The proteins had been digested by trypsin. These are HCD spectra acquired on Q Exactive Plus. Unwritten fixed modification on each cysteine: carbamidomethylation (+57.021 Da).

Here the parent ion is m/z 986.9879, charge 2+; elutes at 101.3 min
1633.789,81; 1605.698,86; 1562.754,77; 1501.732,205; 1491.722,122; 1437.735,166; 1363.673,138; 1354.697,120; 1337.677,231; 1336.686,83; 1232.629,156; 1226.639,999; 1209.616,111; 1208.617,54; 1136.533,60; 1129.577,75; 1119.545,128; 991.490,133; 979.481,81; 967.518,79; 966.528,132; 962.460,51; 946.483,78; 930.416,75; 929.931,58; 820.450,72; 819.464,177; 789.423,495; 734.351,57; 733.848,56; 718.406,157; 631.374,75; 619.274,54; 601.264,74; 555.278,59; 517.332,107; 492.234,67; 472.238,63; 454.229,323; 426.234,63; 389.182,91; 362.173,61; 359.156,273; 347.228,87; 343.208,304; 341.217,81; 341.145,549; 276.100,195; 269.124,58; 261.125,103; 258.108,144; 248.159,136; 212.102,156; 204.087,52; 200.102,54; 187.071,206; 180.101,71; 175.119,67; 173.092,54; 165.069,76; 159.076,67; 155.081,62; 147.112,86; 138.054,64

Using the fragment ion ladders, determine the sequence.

The neutral mass is 1971.961 Da for the 2+ precursor at m/z 986.9879.

In the y series, reading runs from the C-terminus and begins at water plus a proton (19.018):
y1 147.112: +128.094 = K
y2 248.159: +101.047 = T
y3 347.228: +99.069 = V
y5 517.332: +170.104 = possibly A + V, or G + L/I (order not shown)
y6 631.374: +114.042 = N
y7 718.406: +87.032 = S
y9 966.528: +248.122 = possibly F + T (order not shown)
y10 1129.577: +163.049 = Y
y11 1226.639: +97.062 = P
y12 1354.697: +128.058 = Q
y13 1501.732: +147.035 = M(+15.99)
Difference between MH+ and the last y ion: 471.24 = a gap (residues unknown)

b ladder, read from the N-terminal end, beginning with a proton (1.007):
b? 187.071: +186.064 = possibly W, or A + D, or E + G (order not shown)
b? 258.108: +71.037 = A
b? 359.156: +101.048 = T
b? 472.238: +113.082 = L/I
b? 619.274: +147.036 = M(+15.99)

Sequence with mass gaps: <186.064>ATLM[Oxidation]QPY<248.122>SN<170.104>VTK. L = Leu or Ile.

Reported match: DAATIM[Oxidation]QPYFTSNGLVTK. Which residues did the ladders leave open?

186.064 Da is DA, whose residues add up to 186.064.
248.122 Da is FT, whose residues add up to 248.116.
170.104 Da is GL, whose residues add up to 170.106.
Whole peptide: calculated 1971.961 Da, measured 1971.961.

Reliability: firm
Peak assignments: 147.112 [y1], 248.159 [y2], 347.228 [y3], 517.332 [y5], 631.374 [y6], 718.406 [y7], 966.528 [y9], 1129.577 [y10], 1226.639 [y11], 1354.697 [y12], 1501.732 [y13], 187.071 [b2], 258.108 [b3], 359.156 [b4], 472.238 [b5], 619.274 [b6], 1208.617 [y11-18], 1209.616 [y11-17], 1336.686 [y12-18], 1337.677 [y12-17], 1437.735 [y13-64], 341.145 [b4-18], 454.229 [b5-18], 555.278 [b6-64], 601.264 [b6-18], 1562.754 [b15-64], 159.076 [a2], 155.081 [internal AT-18], 173.092 [internal AT], 261.125 [internal IM[Oxidation]], 276.100 [internal M[Oxidation]Q], 362.173 [internal TIM[Oxidation]], 389.182 [internal IM[Oxidation]Q]